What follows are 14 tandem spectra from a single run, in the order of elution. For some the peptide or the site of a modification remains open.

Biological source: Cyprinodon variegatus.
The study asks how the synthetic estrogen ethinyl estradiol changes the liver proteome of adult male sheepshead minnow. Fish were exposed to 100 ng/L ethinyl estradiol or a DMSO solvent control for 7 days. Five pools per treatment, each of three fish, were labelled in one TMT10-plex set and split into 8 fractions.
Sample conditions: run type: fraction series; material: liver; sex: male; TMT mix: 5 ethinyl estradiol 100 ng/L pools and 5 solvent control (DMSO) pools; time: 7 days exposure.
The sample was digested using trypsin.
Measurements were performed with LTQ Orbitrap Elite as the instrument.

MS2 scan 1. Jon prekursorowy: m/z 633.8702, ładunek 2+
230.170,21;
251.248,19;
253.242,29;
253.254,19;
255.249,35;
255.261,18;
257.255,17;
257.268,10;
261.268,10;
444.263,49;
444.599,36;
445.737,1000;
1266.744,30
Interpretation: [TMT6plex]-TSAESVSK[TMT6plex] (possible, 60%); or something unlisted (possible, 40%)
Peak assignments: 230.170 (cleaved tag)

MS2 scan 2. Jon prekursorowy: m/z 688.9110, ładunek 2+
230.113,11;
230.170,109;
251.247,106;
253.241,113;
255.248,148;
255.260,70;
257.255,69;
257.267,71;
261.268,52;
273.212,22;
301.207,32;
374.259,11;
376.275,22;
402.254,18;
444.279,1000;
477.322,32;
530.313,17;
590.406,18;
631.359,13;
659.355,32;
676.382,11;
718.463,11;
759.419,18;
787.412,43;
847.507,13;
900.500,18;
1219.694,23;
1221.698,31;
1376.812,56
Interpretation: [TMT6plex]-ATQEQLTK[TMT6plex] (probable, 90%)
Peak assignments: 230.170 (cleaved tag); 1376.812 (precursor); 787.412 (b5); 659.355 (b4); 477.322 (y2); 301.207 (b1); 376.275 (y1); 273.212 (a1); 590.406 (y3); 900.500 (b6); 759.419 (a5); 402.254 (b2); 530.313 (b3); 631.359 (a4); 847.507 (y5); 718.463 (y4); 374.259 (a2)

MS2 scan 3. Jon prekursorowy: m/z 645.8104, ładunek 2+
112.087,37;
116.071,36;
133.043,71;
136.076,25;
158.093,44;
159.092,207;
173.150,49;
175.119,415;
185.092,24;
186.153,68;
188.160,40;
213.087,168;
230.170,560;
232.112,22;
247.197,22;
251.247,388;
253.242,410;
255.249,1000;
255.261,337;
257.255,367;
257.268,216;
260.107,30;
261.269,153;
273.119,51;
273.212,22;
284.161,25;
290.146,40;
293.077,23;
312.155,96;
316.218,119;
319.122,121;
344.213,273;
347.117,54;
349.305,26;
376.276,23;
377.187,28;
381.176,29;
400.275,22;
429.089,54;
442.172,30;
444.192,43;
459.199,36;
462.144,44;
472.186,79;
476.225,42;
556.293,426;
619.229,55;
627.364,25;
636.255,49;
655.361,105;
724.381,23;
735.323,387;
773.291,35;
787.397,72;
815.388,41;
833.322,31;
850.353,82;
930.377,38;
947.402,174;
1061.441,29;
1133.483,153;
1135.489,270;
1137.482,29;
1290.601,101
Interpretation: [TMT6plex]-NPDVC[Carbamidomethyl]WDR (confident, 99%)
Peak assignments: 230.170 (cleaved tag); 556.293 (b3); 175.119 (y1); 735.323 (y5); 344.213 (b1); 159.092 (imm W); 947.402 (y7); 316.218 (a1); 655.361 (b4); 1290.601 (precursor); 312.155 (internal PDV); 850.353 (y6); 472.186 (internal PDVC[Carbamidomethyl]); 787.397 (a5); 133.043 (imm C(cam)); 619.229 (y4-NH3); 273.119 (y2-NH3); 636.255 (y4); 158.093 (y1-NH3); 462.144 (internal C[Carbamidomethyl]WD); 476.225 (y3); 815.388 (b5); 290.146 (y2); 930.377 (y7-NH3); 112.087 (imm R-NH3); 459.199 (y3-NH3); 773.291 (internal PDVC[Carbamidomethyl]WD); 833.322 (y6-NH3); 627.364 (a4)

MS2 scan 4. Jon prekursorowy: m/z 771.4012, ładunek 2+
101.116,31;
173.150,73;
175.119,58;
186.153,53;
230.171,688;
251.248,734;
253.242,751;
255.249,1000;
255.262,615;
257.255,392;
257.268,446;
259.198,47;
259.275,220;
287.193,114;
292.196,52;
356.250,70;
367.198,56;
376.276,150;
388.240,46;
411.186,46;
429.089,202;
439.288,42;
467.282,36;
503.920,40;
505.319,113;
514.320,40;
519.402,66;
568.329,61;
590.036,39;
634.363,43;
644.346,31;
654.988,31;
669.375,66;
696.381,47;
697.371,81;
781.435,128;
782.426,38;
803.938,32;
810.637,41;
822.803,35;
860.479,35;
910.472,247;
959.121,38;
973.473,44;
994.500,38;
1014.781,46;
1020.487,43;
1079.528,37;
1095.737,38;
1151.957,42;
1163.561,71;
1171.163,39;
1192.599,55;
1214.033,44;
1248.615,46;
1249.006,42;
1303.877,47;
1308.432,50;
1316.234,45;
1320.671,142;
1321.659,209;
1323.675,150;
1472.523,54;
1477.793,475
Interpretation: [TMT6plex]-GPM[Oxidation]TEFEEK[TMT6plex] (probable, 90%)
Peak assignments: 230.171 (cleaved tag); 910.472 (y5); 376.276 (y1); 781.435 (y4); 287.193 (b1); 505.319 (y2); 697.371 (b5-CH4SO); 356.250 (a2); 568.329 (b4-CH4SO); 259.198 (a1); 634.363 (y3); 994.500 (y6-NH3); 467.282 (b3-CH4SO)

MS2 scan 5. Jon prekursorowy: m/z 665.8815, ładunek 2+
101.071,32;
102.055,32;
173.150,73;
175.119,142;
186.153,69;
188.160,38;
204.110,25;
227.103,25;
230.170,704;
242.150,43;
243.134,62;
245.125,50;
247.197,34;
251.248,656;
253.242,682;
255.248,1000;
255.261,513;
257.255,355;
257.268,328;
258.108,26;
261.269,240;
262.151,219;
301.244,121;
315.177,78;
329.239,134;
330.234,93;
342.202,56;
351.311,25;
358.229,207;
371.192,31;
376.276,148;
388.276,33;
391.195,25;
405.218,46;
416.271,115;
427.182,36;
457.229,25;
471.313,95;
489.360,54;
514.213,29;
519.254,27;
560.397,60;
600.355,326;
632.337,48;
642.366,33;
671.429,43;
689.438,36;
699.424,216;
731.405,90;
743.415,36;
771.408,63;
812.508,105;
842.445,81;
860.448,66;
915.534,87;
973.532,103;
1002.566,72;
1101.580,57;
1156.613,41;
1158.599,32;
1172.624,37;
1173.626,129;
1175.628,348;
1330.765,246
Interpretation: [TMT6plex]-QIEVLQESR (confident, 99%)
Peak assignments: 230.170 (cleaved tag); 600.355 (b3); 262.151 (y2); 699.424 (b4); 358.229 (b1); 175.119 (y1); 812.508 (b5); 973.532 (y8); 471.313 (b2); 330.234 (a1); 731.405 (y6); 842.445 (y7-H2O); 860.448 (y7); 342.202 (internal IEV); 245.125 (y2-NH3); 632.337 (y5); 671.429 (a4); 101.071 (imm Q); 102.055 (imm E); 371.192 (internal LQE); 519.254 (y4); 391.195 (y3)
Likely interfering peptide: [TMT6plex]-VSPEEAIK[TMT6plex]/2 at m/z 665.90, with 376.276 (y1); 416.271 (b2); 489.360 (y2); 560.397 (y3); 642.366 (b4); 689.438 (y4); 771.408 (b5); 915.534 (y6); 1002.566 (y7)

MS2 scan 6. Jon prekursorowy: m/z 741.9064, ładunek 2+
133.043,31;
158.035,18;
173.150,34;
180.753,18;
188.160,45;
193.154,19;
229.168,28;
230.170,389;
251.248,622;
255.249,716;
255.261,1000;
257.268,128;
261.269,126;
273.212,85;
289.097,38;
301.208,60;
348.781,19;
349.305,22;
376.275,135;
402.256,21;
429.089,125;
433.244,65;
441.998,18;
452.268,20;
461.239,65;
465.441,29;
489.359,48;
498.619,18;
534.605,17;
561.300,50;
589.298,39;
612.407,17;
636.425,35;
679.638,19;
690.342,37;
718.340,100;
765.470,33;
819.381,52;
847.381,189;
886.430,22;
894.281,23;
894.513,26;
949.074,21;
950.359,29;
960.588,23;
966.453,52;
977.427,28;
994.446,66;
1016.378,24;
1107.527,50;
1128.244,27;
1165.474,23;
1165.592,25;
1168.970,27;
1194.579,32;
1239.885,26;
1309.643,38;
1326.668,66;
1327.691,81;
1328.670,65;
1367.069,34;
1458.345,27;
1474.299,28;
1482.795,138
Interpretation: [TMT6plex]-AC[Carbamidomethyl]QEEFIK[TMT6plex] (confident, 99%)
Peak assignments: 230.170 (cleaved tag); 847.381 (b5); 1482.795 (precursor); 376.275 (y1); 718.340 (b4); 273.212 (a1); 994.446 (b6); 461.239 (b2); 433.244 (a2); 301.208 (b1); 819.381 (a5); 966.453 (a6); 1107.527 (b7); 561.300 (a3); 489.359 (y2); 589.298 (b3); 690.342 (a4); 636.425 (y3); 765.470 (y4); 133.043 (imm C(cam)); 977.427 (b6-NH3); 894.513 (y5)

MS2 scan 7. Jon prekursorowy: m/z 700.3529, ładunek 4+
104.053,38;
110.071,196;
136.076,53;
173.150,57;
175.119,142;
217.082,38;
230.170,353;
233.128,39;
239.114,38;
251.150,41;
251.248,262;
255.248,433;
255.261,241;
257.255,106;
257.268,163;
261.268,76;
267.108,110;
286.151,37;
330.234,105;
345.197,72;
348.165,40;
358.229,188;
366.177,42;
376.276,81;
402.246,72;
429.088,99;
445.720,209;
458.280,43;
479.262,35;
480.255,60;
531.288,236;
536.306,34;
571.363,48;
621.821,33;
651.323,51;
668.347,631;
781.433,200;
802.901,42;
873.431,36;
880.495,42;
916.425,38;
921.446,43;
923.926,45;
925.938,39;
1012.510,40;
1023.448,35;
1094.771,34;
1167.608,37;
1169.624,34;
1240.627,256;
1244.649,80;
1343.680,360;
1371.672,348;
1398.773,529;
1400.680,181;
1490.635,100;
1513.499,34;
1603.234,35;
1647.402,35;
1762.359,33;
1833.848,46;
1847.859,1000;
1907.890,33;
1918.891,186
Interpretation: [TMT6plex]-QPTMADRPNMPYTDAVIHEVQR (confident, 99%)
Peak assignments: 1847.859 (b14); 668.347 (y5); 1343.680 (a10); 230.170 (cleaved tag); 1371.672 (b10); 1240.627 (b9); 531.288 (y4); 781.433 (y6); 110.071 (imm H); 358.229 (b1); 1918.891 (b15); 175.119 (y1); 267.108 (internal HE); 330.234 (a1); 402.246 (y3); 136.076 (imm Y); 651.323 (y5-NH3); 880.495 (y7); 366.177 (internal HEV); 251.150 (internal IH); 348.165 (internal HEV-H2O); 1012.510 (b7-NH3); 217.082 (internal TD); 104.053 (imm M); 239.114 (internal HE-CO); 1167.608 (y10); 286.151 (y2-NH3); 873.431 (b6); 479.262 (internal VIHE)

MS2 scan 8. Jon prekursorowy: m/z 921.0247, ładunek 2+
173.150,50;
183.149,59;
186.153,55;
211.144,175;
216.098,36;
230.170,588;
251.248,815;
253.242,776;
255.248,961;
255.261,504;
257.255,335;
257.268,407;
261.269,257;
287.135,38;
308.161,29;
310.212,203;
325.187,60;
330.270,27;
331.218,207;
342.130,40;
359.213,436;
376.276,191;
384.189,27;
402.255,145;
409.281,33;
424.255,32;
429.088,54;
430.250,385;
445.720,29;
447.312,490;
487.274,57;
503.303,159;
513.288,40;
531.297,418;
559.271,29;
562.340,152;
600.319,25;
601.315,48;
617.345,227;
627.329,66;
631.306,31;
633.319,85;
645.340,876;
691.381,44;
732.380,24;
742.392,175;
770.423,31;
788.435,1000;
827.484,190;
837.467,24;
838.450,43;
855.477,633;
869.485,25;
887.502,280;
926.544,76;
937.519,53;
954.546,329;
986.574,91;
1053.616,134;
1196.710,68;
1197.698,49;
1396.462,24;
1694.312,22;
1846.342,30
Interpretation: [TMT6plex]-EATNPLVVPEDAK[TMT6plex] (confident, 99%)
Peak assignments: 788.435 (y5); 645.340 (b4); 855.477 (b6); 230.170 (cleaved tag); 447.312 (y2); 359.213 (b1); 531.297 (b3); 430.250 (b2); 954.546 (b7); 887.502 (y6); 617.345 (a4); 331.218 (a1); 310.212 (internal PLV); 376.276 (y1); 827.484 (a6); 742.392 (b5); 211.144 (internal PL); 503.303 (a3); 562.340 (y3); 402.255 (a2); 1053.616 (b8); 986.574 (y7); 1196.710 (y9); 627.329 (b4-H2O); 325.187 (internal NPL); 183.149 (internal PL-CO); 937.519 (b7-NH3); 691.381 (y4); 838.450 (b6-NH3); 342.130 (internal PED); 513.288 (b3-H2O); 287.135 (internal ATN); 216.098 (internal TN); 409.281 (internal PLVV); 424.255 (internal NPLV); 770.423 (y5-H2O); 384.189 (internal ATNP); 869.485 (y6-H2O); 837.467 (b6-H2O)

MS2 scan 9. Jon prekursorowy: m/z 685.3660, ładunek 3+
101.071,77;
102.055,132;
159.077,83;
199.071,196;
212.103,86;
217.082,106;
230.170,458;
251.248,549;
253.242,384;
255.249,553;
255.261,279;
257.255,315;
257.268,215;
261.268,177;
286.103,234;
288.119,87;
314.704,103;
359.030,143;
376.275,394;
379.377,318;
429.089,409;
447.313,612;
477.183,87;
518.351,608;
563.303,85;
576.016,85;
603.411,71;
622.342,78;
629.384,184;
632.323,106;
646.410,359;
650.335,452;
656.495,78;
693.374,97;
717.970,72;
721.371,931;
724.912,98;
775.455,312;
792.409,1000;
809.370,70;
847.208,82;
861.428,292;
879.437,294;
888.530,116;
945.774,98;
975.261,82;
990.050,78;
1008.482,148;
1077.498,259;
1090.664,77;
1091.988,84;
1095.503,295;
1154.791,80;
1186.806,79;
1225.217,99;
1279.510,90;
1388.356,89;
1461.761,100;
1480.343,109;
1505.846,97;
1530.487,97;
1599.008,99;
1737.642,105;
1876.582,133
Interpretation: [TMT6plex]-FEGSAASESALEQAAK[TMT6plex] (confident, 99%)
Peak assignments: 792.409 (b6); 721.371 (b5); 447.313 (y2); 518.351 (y3); 230.170 (cleaved tag); 650.335 (b4); 376.275 (y1); 646.410 (y4); 775.455 (y5); 879.437 (b7); 861.428 (b7-H2O); 1077.498 (b9-H2O); 199.071 (internal SE-H2O); 629.384 (y4-NH3); 1008.482 (b8); 102.055 (imm E); 888.530 (y6); 632.323 (b4-H2O); 217.082 (internal SE); 693.374 (a5); 288.119 (internal ASE); 563.303 (b3); 159.077 (internal SA); 622.342 (a4); 101.071 (imm Q)

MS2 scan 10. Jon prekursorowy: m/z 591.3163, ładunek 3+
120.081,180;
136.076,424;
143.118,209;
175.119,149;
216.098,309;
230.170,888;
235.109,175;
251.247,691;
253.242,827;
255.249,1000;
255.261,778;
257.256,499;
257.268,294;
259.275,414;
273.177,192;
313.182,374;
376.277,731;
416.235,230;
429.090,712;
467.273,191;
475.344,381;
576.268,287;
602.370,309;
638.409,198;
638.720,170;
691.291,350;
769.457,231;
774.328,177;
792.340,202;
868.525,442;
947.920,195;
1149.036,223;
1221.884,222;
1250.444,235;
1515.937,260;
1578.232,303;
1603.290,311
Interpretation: [TMT6plex]-DAC[Carbamidomethyl]DTALSAYVK[TMT6plex] (confident, 99%)
Peak assignments: 230.170 (cleaved tag); 376.277 (y1); 136.076 (imm Y); 475.344 (y2); 691.291 (b4); 576.268 (b3); 416.235 (b2); 792.340 (b5); 638.409 (y3); 774.328 (b5-H2O)

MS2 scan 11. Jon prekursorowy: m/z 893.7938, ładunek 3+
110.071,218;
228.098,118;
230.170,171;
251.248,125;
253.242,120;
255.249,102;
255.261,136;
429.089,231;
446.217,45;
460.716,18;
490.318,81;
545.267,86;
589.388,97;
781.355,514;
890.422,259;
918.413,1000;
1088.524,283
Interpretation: [TMT6plex]-YESGDHVAVFPTNDSELVNK[TMT6plex] (probable, 90%)
Peak assignments: 918.413 (b6); 781.355 (b5); 1088.524 (b8); 890.422 (a6); 110.071 (imm H); 230.170 (cleaved tag); 589.388 (y3); 490.318 (y2)

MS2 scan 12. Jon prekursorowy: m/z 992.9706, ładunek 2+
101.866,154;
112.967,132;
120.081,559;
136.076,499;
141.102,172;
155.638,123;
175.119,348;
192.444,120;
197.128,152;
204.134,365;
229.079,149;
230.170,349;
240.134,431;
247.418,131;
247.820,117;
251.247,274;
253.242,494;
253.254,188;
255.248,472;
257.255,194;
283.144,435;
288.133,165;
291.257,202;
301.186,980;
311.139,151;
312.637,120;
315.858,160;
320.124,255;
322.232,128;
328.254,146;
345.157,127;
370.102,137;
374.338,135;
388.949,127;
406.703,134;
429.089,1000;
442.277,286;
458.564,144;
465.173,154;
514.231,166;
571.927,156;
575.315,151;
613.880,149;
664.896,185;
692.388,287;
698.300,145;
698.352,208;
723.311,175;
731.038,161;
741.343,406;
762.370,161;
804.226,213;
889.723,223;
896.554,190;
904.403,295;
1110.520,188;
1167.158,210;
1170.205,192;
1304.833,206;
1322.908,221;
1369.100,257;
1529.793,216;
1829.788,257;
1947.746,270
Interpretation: [TMT6plex]-TSC[Carbamidomethyl]YYFSEFEPVAR (probable, 90%)
Peak assignments: 120.081 (imm F); 136.076 (imm Y); 741.343 (b4); 230.170 (cleaved tag); 175.119 (y1); 904.403 (b5); 442.277 (y4)

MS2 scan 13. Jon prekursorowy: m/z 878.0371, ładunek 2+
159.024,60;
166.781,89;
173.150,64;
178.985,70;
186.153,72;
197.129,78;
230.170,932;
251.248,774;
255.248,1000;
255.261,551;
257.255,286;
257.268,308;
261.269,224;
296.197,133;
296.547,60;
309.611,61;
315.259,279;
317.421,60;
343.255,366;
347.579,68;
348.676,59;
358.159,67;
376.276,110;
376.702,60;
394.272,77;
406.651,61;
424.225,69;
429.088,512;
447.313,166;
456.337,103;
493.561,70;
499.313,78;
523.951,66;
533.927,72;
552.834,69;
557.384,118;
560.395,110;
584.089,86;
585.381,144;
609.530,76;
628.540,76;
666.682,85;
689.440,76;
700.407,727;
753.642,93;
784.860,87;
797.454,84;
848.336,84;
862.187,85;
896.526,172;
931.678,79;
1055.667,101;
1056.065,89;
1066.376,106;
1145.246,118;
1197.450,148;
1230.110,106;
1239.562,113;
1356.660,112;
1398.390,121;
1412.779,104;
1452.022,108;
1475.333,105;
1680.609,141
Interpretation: [TMT6plex]-LLEDPVVAEIAK[TMT6plex] (confident, 99%)
Peak assignments: 230.170 (cleaved tag); 700.407 (b4); 343.255 (b1); 315.259 (a1); 896.526 (b6); 447.313 (y2); 585.381 (b3); 296.197 (internal PVV); 557.384 (a3); 376.276 (y1); 560.395 (y3); 456.337 (b2); 1055.667 (y8); 797.454 (b5); 689.440 (y4); 358.159 (internal LED)

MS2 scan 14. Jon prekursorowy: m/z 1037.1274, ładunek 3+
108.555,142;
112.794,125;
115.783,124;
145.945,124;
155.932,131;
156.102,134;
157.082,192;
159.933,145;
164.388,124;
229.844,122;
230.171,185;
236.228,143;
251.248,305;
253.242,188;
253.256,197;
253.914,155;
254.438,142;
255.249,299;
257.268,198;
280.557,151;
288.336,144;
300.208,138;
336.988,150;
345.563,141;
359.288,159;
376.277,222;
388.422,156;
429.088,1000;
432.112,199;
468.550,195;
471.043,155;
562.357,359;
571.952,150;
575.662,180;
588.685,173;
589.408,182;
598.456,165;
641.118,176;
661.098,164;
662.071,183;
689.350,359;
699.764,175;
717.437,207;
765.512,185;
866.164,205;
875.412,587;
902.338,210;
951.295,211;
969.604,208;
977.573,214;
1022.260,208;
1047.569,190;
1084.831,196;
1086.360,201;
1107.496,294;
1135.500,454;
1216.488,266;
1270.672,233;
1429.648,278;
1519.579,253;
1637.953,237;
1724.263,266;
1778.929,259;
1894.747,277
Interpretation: [TMT6plex]-AC[Carbamidomethyl]LDEGMEPTC[Carbamidomethyl]FESSDDM[Oxidation]GGLWK[TMT6plex] (possible, 60%); or something unlisted (possible, 40%)
Peak assignments: 875.412 (b6); 1135.500 (b8); 562.357 (y2); 689.350 (b4); 376.277 (y1); 230.171 (cleaved tag)